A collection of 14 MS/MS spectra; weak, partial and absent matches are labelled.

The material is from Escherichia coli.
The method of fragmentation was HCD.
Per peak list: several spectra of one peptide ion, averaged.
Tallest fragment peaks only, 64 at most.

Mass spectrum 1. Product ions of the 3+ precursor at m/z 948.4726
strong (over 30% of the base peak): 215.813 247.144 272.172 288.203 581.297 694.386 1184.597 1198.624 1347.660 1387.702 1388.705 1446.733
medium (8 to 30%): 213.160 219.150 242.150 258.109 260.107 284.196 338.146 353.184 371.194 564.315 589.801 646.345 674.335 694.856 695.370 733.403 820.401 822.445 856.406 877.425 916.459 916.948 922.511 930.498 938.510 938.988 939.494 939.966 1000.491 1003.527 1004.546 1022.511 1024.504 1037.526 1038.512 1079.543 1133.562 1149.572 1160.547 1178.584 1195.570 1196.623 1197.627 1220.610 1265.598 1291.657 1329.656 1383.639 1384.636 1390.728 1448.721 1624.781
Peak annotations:
| m/z | ion |
|---|---|
| 288.203 | y2 |
| 674.335 | y10²⁺ |
| 694.386 | y5 |
| 922.511 | y7 |
| 1022.511 | y16²⁺ |
| 1037.526 | y8 |
| 1038.512 | b8-H2O |
| 1184.597 | y9 |
| 1329.656 | y10-H2O |
| 1347.660 | y10 |
| 1446.733 | y11 |
Call: (cm)-LQMQQLQQNNIVYFDLDKYDIR
Estimated probability: 0.90
Competing matches: nothing close

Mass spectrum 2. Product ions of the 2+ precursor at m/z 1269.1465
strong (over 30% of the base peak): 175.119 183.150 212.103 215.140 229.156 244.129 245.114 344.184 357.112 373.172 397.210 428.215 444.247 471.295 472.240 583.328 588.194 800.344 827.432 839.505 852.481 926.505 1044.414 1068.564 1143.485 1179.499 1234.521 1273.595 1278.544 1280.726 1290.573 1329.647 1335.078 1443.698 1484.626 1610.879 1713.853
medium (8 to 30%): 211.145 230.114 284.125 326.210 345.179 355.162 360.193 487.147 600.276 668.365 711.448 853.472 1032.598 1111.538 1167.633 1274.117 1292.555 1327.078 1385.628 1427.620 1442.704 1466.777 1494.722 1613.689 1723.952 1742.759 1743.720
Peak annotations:
| m/z | ion |
|---|---|
| 175.119 | y1 |
| 711.448 | y7 |
| 839.505 | y8 |
| 853.472 | y16-H2O²⁺ |
| 1068.564 | y10 |
| 1167.633 | y11 |
| 1280.726 | y12 |
| 1466.777 | y13 |
| 1610.879 | y15 |
| 1723.952 | y16 |
Call: FGDSYMLIGSWLVNDQPVGIGIR
Estimated probability: 0.90
Competing matches: nothing close

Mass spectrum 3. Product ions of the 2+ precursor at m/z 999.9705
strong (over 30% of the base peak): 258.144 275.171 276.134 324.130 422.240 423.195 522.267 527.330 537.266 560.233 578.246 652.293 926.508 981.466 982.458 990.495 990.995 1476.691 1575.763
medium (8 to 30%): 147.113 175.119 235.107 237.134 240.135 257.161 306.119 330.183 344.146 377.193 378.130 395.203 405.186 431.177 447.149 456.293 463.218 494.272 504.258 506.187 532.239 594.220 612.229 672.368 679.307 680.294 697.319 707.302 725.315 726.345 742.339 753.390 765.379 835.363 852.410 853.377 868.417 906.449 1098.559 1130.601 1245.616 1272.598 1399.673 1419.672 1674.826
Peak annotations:
| m/z | ion |
|---|---|
| 175.119 | y1 |
| 240.135 | APA internal |
| 306.119 | b3-H2O |
| 324.130 | b3 |
| 395.203 | a4 |
| 405.186 | b4-H2O |
| 423.195 | b4 |
| 456.293 | y4 |
| 494.272 | a5 |
| 504.258 | b5-H2O |
| 522.267 | b5 |
| 527.330 | y5 |
| 926.508 | y9 |
| 1098.559 | y11 |
Call: EGHVVGFM(co2)GDGINDAPALR
Estimated probability: 0.99
Competing matches: nothing close

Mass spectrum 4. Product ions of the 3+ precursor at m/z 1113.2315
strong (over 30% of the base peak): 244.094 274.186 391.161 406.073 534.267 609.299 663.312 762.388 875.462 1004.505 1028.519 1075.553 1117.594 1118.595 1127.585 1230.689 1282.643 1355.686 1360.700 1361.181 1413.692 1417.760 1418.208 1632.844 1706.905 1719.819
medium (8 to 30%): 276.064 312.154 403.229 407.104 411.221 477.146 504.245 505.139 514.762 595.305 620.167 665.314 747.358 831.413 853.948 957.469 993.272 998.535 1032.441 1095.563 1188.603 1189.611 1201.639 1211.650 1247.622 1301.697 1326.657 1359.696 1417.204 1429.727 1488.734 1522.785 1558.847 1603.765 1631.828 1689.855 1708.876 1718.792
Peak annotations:
| m/z | ion |
|---|---|
| 244.094 | b2 |
| 391.161 | b3 |
| 504.245 | b4 |
| 747.358 | y6 |
| 957.469 | y8-NH3 |
| 998.535 | y17-H2O²⁺ |
| 1075.553 | y9 |
| 1188.603 | y10 |
| 1189.611 | y10+i |
| 1247.622 | y21²⁺ |
| 1301.697 | y11 |
| 1361.181 | y24²⁺ |
| 1413.692 | y12-NH3 |
| 1558.847 | y13 |
Call: NEFIIGVAYDSDIDQVKQ(deam)ILTNIIQSEDR
Estimated probability: 0.65
Competing matches: NEFIIGVAYDSDIDQ(deam)VKQILTNIIQSEDR (prob. 0.25)

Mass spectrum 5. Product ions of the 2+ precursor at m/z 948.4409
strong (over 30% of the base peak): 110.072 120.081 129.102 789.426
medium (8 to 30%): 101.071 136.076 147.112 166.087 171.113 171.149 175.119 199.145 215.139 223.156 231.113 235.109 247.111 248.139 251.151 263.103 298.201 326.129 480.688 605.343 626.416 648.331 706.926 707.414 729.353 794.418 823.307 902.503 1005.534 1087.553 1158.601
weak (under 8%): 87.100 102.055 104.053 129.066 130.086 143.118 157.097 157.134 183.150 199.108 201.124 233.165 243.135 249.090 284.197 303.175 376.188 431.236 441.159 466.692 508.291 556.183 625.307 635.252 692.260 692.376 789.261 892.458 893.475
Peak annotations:
| m/z | ion |
|---|---|
| 101.071 | a1 |
| 104.053 | Imm-M |
| 110.072 | Imm-H |
| 120.081 | Imm-F |
| 136.076 | Imm-Y |
| 143.118 | GI-CO internal |
| 171.113 | GI internal |
| 175.119 | y1 |
| 223.156 | HL-CO internal |
| 235.109 | FD-CO internal |
| 248.139 | a2 |
| 251.151 | HL internal |
| 263.103 | FD internal |
| 431.236 | PYGI internal |
| 508.291 | y4 |
| 605.343 | y5 |
| 635.252 | b5-H2O |
| 692.376 | y6 |
| 789.426 | y7 |
| 902.503 | y8 |
Call: QFFDDGM(ox)HLPSPYGIR
Estimated probability: 0.70
Competing matches: QFFDDGMH(ox)LPSPYGIR (prob. 0.15)

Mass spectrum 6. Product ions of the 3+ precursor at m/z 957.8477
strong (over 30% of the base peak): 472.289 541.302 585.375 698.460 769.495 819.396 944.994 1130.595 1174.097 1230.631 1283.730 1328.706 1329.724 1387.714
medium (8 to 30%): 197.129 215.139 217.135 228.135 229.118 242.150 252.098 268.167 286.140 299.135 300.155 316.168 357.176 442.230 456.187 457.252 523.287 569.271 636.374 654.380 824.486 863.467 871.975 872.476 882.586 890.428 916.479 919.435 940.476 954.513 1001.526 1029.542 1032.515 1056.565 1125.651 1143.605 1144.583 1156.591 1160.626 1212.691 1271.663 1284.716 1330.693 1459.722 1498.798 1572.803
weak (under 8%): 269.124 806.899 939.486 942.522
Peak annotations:
| m/z | ion |
|---|---|
| 228.135 | y4-NH3²⁺ |
| 357.176 | DQL internal |
| 442.230 | b5 |
| 472.289 | y4 |
| 523.287 | b6-H2O |
| 541.302 | b6 |
| 585.375 | y5 |
| 636.374 | b7-H2O |
| 654.380 | b7 |
| 698.460 | y6 |
| 769.495 | y7 |
| 824.486 | b9 |
| 882.586 | y8 |
| 1125.651 | y10 |
| 1212.691 | y11 |
| 1283.730 | y12 |
| 1284.716 | y12+i |
| 1459.722 | b15 |
Call: SGSPLVIGLGMGENFI(ox)ASDQLALLPVTR
Estimated probability: 0.90
Competing matches: nothing close

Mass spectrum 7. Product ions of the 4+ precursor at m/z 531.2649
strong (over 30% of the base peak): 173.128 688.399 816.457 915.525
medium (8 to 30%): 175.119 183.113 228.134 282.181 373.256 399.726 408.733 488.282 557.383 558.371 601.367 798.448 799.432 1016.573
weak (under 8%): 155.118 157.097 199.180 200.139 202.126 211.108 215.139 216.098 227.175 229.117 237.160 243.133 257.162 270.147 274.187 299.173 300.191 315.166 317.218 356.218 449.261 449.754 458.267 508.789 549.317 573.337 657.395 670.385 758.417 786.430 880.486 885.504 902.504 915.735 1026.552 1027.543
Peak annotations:
| m/z | ion |
|---|---|
| 175.119 | y1 |
| 200.139 | VQ-CO internal |
| 216.098 | QS internal |
| 228.134 | VQ internal |
| 229.117 | LD internal |
| 257.162 | y2-NH3 |
| 274.187 | y2 |
| 282.181 | VTV-H2O internal |
| 300.191 | VTV internal |
| 315.166 | VQS internal |
| 373.256 | y3 |
| 399.726 | y7-H2O²⁺ |
| 408.733 | y7²⁺ |
| 449.261 | y8-H2O²⁺ |
| 449.754 | y8-NH3²⁺ |
| 458.267 | y8²⁺ |
| 488.282 | y4 |
| 508.789 | y9²⁺ |
| 549.317 | y10-H2O²⁺ |
| 601.367 | y5 |
| 670.385 | y6-H2O |
| 688.399 | y6 |
| 786.430 | y14²⁺ |
| 798.448 | y7-H2O |
| 799.432 | y7-NH3 |
| 816.457 | y7 |
| 915.525 | y8 |
| 1016.573 | y9 |
Call: M(ox)AGQM(ox)GNERVTVQSLDVVR
Estimated probability: 0.99
Competing matches: nothing close

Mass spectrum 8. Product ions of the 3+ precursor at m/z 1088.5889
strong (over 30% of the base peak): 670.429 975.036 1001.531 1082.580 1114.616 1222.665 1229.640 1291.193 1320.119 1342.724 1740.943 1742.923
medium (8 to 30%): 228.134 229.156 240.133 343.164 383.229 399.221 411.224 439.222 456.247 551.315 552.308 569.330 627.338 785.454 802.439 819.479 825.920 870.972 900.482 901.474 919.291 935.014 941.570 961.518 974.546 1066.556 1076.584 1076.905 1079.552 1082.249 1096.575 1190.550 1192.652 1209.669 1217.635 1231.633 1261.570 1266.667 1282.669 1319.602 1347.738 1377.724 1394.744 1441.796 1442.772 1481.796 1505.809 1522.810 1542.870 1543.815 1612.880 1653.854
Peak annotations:
| m/z | ion |
|---|---|
| 228.134 | b2 |
| 343.164 | b3 |
| 399.221 | PTTV internal |
| 439.222 | b4-NH3 |
| 456.247 | b4 |
| 551.315 | b5-H2O |
| 552.308 | b5-NH3 |
| 569.330 | b5 |
| 627.338 | PTTVID internal |
| 670.429 | y6 |
| 785.454 | y7 |
| 802.439 | b7-NH3 |
| 819.479 | b7 |
| 870.972 | y16²⁺ |
| 900.482 | y8 |
| 901.474 | y8+i |
| 935.014 | y17²⁺ |
| 961.518 | b18²⁺ |
| 974.546 | y27³⁺ |
| 1001.531 | y9 |
| 1079.552 | b10-NH3 |
| 1082.580 | parent-H2O³⁺ |
| 1096.575 | b10 |
| 1114.616 | y10 |
| 1192.652 | b11-NH3 |
| 1209.669 | b11 |
| 1229.640 | y11 |
| 1231.633 | b23-NH3²⁺ |
| 1282.669 | y24-H2O²⁺ |
| 1342.724 | y12 |
| 1377.724 | b13-H2O |
| 1441.796 | y13 |
| 1505.809 | b14-H2O |
| 1740.943 | y16 |
Call: QVDLIIHGGYLGQ(deam)KPTTVIDLTDDTPVVVR
Estimated probability: 0.99
Competing matches: nothing close

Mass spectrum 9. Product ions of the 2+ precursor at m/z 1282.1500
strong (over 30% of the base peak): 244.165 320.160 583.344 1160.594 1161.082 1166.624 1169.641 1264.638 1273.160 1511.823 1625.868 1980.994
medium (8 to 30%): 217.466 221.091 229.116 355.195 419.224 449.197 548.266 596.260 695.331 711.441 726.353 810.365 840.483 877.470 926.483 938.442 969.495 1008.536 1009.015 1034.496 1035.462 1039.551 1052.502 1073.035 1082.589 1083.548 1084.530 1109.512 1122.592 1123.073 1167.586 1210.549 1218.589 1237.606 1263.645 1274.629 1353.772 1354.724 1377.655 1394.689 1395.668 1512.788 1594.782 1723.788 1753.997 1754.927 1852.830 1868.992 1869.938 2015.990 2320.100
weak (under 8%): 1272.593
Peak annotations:
| m/z | ion |
|---|---|
| 221.091 | b2 |
| 229.116 | VE internal |
| 244.165 | y2 |
| 320.160 | b3 |
| 355.195 | y3-H2O |
| 419.224 | b4 |
| 548.266 | b5 |
| 583.344 | y5 |
| 695.331 | b6 |
| 711.441 | y6 |
| 810.365 | b7 |
| 840.483 | y7 |
| 877.470 | y16²⁺ |
| 926.483 | y17-NH3²⁺ |
| 938.442 | b8 |
| 969.495 | y8 |
| 1008.536 | y18²⁺ |
| 1034.496 | b9-H2O |
| 1035.462 | b9-NH3 |
| 1052.502 | b9 |
| 1073.035 | y19²⁺ |
| 1082.589 | y9 |
| 1109.512 | b10 |
| 1122.592 | y20²⁺ |
| 1160.594 | b21²⁺ |
| 1161.082 | b21²⁺+i |
| 1169.641 | y10 |
| 1210.549 | b11 |
| 1273.160 | parent-H2O²⁺ |
| 1353.772 | y12 |
| 1377.655 | b13-NH3 |
| 1394.689 | b13 |
| 1511.823 | y14 |
| 1594.782 | b15 |
| 1625.868 | y15 |
| 1723.788 | b16 |
| 1753.997 | y16 |
| 1852.830 | b17 |
| 1868.992 | y17 |
| 1980.994 | b18 |
| 2015.990 | y18 |
| 2320.100 | b21 |
Call: YGVVEFDN(me)NGTAISLEEKPLEPK
Estimated probability: 0.99
Competing matches: nothing close

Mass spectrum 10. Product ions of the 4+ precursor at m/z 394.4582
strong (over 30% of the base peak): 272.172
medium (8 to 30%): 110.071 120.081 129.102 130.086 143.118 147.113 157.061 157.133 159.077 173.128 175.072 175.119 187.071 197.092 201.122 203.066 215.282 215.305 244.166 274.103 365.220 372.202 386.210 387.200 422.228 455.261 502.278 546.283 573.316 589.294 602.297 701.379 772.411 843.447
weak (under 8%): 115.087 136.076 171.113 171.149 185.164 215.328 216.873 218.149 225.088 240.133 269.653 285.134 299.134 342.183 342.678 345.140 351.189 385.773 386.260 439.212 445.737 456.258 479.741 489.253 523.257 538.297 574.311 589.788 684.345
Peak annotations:
| m/z | ion |
|---|---|
| 110.071 | Imm-H |
| 120.081 | Imm-F |
| 129.102 | y1-H2O |
| 130.086 | y1-NH3 |
| 147.113 | y1 |
| 201.122 | y2-NH3 |
| 218.149 | y2 |
| 274.103 | SDA internal |
| 342.183 | AAQA internal |
| 342.678 | y6-NH3²⁺ |
| 345.140 | SDAA internal |
| 351.189 | y6²⁺ |
| 365.220 | y3 |
| 422.228 | y8²⁺ |
| 479.741 | y9²⁺ |
| 502.278 | y4 |
| 523.257 | y10²⁺ |
| 573.316 | y5 |
| 574.311 | y5+i |
| 684.345 | y6-NH3 |
| 701.379 | y6 |
| 772.411 | y7 |
| 843.447 | y8 |
Call: M(ox)IRISDAAQAHFAK
Estimated probability: 0.99
Competing matches: nothing close

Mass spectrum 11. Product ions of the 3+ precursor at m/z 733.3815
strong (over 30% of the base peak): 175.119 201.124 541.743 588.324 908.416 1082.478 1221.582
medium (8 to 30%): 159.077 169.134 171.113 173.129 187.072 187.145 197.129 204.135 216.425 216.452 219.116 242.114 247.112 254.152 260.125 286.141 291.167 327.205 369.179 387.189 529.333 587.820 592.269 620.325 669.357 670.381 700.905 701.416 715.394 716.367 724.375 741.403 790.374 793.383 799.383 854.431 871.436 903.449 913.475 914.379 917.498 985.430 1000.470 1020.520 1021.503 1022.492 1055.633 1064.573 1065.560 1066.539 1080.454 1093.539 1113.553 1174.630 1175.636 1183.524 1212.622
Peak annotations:
| m/z | ion |
|---|---|
| 159.077 | b2 |
| 204.135 | y2 |
| 242.114 | b3-H2O |
| 260.125 | b3 |
| 291.167 | y3 |
| 620.325 | y6 |
| 741.403 | y13²⁺ |
| 871.436 | y8 |
| 913.475 | y16²⁺ |
| 1000.470 | y9 |
| 1113.553 | y10 |
| 1212.622 | y11 |
Call: TGTLTQDK(fo)IVLENHTDISGK
Estimated probability: 0.98
Competing matches: nothing close

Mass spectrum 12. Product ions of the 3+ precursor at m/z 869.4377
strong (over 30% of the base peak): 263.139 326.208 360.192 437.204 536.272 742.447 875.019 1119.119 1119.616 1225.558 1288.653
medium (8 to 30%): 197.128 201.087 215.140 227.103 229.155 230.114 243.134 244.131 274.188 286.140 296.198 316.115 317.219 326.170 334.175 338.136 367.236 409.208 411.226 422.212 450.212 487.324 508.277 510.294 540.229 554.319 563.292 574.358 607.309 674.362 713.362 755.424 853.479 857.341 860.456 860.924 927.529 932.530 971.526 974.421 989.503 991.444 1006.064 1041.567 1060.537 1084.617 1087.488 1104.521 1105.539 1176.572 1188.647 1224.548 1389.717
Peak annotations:
| m/z | ion |
|---|---|
| 215.140 | a2 |
| 243.134 | b2 |
| 317.219 | y3 |
| 487.324 | y5 |
| 574.358 | y6 |
| 742.447 | y8 |
| 853.479 | y9-NH3 |
| 927.529 | y10 |
| 974.421 | b9-NH3 |
| 991.444 | b9 |
| 1041.567 | y11 |
| 1087.488 | b10-NH3 |
| 1104.521 | b10 |
| 1105.539 | b10+i |
| 1288.653 | b12 |
| 1389.717 | y14 |
Call: IELGGENYDIIAEF(deam)NGQPASGLGIK
Estimated probability: 0.99
Competing matches: nothing close

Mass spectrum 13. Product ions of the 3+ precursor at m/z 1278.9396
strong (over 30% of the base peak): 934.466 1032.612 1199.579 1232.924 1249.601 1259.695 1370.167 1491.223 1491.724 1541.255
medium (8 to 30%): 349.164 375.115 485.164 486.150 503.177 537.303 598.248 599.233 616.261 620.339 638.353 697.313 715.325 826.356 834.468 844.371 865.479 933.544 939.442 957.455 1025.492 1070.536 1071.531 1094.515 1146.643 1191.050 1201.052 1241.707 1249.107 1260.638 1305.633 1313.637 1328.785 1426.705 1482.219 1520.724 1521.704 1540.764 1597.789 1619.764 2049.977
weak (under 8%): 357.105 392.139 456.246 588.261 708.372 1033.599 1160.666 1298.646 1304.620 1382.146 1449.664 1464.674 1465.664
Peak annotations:
| m/z | ion |
|---|---|
| 708.372 | y6 |
| 934.466 | y8 |
| 1071.531 | y9 |
| 1491.223 | b23-NH3²⁺ |
| 1491.724 | b23-NH3²⁺+i |
Call: (bio)-DDQLVEIIEVPNHPWFVAC(cam)QFHPEFTSTPR
Estimated probability: 0.60
Competing matches: PGADPVWWFGGGFDLTPFYGFEEDAIHWHRTAR (prob. 0.15); something unlisted (prob. 0.25)

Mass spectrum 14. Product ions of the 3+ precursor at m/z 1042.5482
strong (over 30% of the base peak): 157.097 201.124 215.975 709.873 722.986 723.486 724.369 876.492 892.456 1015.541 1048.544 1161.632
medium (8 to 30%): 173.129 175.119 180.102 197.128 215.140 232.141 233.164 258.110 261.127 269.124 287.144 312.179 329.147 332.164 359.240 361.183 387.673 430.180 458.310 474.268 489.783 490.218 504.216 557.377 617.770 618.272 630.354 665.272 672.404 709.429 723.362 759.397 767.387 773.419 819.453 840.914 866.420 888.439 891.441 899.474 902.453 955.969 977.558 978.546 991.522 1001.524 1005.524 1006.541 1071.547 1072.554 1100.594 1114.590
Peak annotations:
| m/z | ion |
|---|---|
| 175.119 | y1 |
| 201.124 | a2 |
| 332.164 | ALM(ox) internal |
| 359.240 | y3 |
| 458.310 | y4 |
| 557.377 | y5 |
| 672.404 | y6 |
| 767.387 | b15-H2O²⁺ |
| 876.492 | y8 |
| 991.522 | y9 |
| 1048.544 | y10 |
| 1161.632 | y11 |
Call: LDADIAHALM(ox)SINAVKGVEIGDGFDVVALR
Estimated probability: 0.85
Competing matches: LDADIAH(ox)ALMSINAVKGVEIGDGFDVVALR (prob. 0.05)